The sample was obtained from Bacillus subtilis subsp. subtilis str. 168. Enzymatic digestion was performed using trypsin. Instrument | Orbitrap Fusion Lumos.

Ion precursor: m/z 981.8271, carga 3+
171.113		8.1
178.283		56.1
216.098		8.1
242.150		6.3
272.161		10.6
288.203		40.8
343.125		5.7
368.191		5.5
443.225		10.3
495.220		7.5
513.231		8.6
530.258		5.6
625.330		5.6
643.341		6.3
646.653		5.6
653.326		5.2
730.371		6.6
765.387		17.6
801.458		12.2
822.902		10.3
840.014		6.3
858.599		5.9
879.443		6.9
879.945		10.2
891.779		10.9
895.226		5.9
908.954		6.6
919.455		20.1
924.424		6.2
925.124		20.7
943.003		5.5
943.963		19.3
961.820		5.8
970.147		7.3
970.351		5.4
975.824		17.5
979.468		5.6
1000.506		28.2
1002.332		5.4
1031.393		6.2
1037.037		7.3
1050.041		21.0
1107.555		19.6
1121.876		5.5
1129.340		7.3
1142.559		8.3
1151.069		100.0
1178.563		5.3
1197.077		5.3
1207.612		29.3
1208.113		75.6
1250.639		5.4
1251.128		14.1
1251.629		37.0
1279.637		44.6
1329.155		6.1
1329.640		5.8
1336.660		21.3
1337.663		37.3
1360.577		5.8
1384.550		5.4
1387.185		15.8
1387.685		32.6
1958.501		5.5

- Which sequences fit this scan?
  GITNGSISDVIEIDAASNNGVDEIRDIR (high)

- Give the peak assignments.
  171.113 (b2); 216.098 (internal TN); 272.161 (b3); 288.203 (y2); 368.191 (b4-H2O); 443.225 (b5); 513.231 (b6-NH3); 530.258 (b6); 625.330 (b7-H2O); 643.341 (b7); 730.371 (b8); 765.387 (y14(2+)); 801.458 (y6); 822.902 (y15(2+)); 879.443 (y16(2+)); 879.945 (y16(2+) isotope); 925.124 (y26(3+)); 943.963 (y17(2+)); 975.824 (precursor-H2O(3+)); 1000.506 (y18(2+)); 1050.041 (y19(2+)); 1107.555 (y20(2+)); 1142.559 (y21-NH3(2+)); 1151.069 (y21(2+)); 1207.612 (y22(2+)); 1208.113 (y22(2+) isotope); 1251.128 (y23(2+)); 1251.629 (y23(2+) isotope); 1279.637 (y24(2+)); 1336.660 (y25(2+)); 1387.185 (y26(2+)); 1387.685 (y12)